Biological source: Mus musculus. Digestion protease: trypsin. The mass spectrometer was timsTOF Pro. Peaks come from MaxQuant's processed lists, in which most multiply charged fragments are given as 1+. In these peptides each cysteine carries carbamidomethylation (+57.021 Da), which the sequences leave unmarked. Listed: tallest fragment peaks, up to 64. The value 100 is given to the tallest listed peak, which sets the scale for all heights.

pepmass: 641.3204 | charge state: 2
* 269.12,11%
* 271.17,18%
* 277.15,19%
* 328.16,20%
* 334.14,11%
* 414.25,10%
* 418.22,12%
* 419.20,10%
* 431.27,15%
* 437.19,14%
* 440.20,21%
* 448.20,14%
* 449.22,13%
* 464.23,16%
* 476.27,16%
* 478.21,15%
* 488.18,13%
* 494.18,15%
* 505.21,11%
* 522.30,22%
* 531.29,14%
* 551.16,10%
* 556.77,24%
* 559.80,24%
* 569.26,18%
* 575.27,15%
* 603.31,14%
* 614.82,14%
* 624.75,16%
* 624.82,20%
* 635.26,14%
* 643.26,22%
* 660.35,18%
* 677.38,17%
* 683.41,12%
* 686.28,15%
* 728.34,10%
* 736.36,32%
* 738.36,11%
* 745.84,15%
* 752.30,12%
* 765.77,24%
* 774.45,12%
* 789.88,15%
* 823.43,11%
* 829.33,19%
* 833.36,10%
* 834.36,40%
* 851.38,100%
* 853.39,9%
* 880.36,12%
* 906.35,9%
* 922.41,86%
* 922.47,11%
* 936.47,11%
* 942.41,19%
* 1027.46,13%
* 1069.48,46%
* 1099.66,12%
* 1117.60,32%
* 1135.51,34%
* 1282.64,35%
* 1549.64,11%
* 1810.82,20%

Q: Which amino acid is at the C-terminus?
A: Residue: arginine (R).

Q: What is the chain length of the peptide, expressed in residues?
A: Its length is 11 residues.

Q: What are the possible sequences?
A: IVFADGNFWGR
Confidence: 99%

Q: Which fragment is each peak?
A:
- FAD internal, 334.14
- y3, 418.22
- b4, 431.27
- NFW internal, 448.20
- b6, 603.31
- y6, 736.36
- y7-H2O, 833.36
- y7-NH3, 834.36
- y7, 851.38
- y8, 922.41
- y9, 1069.48

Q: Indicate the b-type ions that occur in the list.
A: b4 and b6.

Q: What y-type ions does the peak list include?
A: y3, y6, y7, y8 and y9.